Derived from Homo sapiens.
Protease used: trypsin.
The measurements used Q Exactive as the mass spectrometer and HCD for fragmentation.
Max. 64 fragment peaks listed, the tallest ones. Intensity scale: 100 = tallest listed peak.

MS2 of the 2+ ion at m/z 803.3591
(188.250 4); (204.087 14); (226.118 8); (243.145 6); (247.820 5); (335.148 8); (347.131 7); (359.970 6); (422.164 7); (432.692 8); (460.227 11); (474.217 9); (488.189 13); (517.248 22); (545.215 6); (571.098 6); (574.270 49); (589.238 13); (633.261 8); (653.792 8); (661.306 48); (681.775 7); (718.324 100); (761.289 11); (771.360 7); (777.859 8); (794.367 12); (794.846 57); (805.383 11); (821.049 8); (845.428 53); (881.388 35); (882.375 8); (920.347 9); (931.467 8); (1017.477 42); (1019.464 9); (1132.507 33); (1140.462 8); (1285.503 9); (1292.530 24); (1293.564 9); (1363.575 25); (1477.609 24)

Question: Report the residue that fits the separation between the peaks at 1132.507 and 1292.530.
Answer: Gap of 160.023 observed, consistent with residue mass 160.031 for cysteine (C) with carbamidomethylation.

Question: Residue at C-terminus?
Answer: Arginine, symbol R.

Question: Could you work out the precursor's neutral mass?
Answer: The m/z less the proton mass (1.00728), all multiplied by 2, is 1604.704 Da.

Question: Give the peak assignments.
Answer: {"y2": 335.148, "y8": 845.428, "y10": 1017.477, "y11": 1132.507, "y12": 1292.530, "y13": 1363.575, "y14": 1477.609, "b2": 243.145, "b4": 474.217, "b5": 589.238, "b7": 761.289, "b2-NH3": 226.118, "parent-NH3^2": 794.846}

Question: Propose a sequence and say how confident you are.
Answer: {"KNAC(+57.02)N(+0.98)GDSGGPLVC(+57.02)R": "confident"}

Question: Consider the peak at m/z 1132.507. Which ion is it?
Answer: mz=1132.507; ion=y11; description=the last 11 residues (NGDSGGPLVCR), charge 1+